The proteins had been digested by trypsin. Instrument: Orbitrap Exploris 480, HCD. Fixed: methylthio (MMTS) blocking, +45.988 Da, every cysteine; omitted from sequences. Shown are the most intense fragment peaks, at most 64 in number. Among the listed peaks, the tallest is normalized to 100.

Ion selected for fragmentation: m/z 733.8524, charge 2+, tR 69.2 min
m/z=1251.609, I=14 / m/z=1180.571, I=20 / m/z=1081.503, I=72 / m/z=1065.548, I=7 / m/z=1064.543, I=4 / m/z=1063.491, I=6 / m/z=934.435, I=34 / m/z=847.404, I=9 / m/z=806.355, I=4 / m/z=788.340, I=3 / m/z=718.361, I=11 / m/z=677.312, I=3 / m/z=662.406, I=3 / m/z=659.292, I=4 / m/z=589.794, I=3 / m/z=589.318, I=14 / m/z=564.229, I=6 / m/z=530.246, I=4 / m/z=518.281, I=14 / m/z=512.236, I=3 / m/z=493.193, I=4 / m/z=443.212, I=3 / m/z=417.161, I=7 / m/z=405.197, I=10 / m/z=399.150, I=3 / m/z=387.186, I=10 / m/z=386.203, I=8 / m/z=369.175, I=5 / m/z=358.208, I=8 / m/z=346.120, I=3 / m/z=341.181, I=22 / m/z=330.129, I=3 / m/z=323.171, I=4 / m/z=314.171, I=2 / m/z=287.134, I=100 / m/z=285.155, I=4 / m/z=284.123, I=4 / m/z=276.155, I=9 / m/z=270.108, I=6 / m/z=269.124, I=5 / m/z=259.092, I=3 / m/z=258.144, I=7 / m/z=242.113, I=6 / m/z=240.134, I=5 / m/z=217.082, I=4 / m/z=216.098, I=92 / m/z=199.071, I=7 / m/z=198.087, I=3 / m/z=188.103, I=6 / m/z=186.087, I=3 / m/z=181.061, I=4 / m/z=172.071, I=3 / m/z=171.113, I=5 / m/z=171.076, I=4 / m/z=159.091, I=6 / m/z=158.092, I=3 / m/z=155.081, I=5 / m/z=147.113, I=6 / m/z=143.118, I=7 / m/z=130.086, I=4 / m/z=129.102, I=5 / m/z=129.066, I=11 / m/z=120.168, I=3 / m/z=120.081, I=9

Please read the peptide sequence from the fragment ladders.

Neutral precursor mass: 1465.690 Da, from m/z 733.8524 at charge 2+.

y ladder as read from the C-terminus, with water plus a proton (19.018) as the base:
y1 147.113: +128.095 = K
y2 276.155: +129.042 = E
y3 405.197: +129.042 = E
y4 518.281: +113.084 = L/I
y5 589.318: +71.037 = A
y6 718.361: +129.043 = E
y7 847.404: +129.043 = E
y8 934.435: +87.031 = S
y9 1081.503: +147.068 = F
y10 1180.571: +99.068 = V
y11 1251.609: +71.038 = A
Last y ion to MH+: 215.09 = a gap that could be N + T, or Q + S

b-ion series, N-terminus onward, starting at 1.007 (a proton):
b2 216.098: +215.091 = a gap that could be N + T, or Q + S
b3 287.134: +71.036 = A
b4 386.203: +99.069 = V

From these steps alone: [gap 215.091]AVFSEEALEEK. L stands for leucine or isoleucine, which have the same mass.

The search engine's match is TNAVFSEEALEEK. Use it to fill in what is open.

TN weighs 215.091, for the gap of 215.091.
Whole peptide: calculated 1465.694 Da, measured 1465.690.

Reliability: firm, 99%
What each peak is:
120.081: F immonium
129.102: y(1)-H2O+
130.086: y(1)-NH3+
143.118: int AV-CO
147.113: y(1)+
158.092: int NA-CO
171.113: int AV
186.087: int NA
188.103: a(2)+
198.087: b(2)-H2O+
199.071: b(2)-NH3+
216.098: b(2)+
217.082: int SE
258.144: y(2)-H2O+
259.092: int EE
269.124: b(3)-H2O+
270.108: b(3)-NH3+
276.155: y(2)+
285.155: int NAV
287.134: b(3)+
314.171: int EAL
330.129: int EEA
358.208: a(4)+
369.175: b(4)-NH3+
386.203: b(4)+
387.186: y(3)-H2O+
405.197: y(3)+
417.161: int SEEA
443.212: int EEAL
493.193: int FSEE
518.281: y(4)+
589.318: y(5)+
718.361: y(6)+
847.404: y(7)+
934.435: y(8)+
1063.491: y(9)-H2O+
1081.503: y(9)+
1180.571: y(10)+
1251.609: y(11)+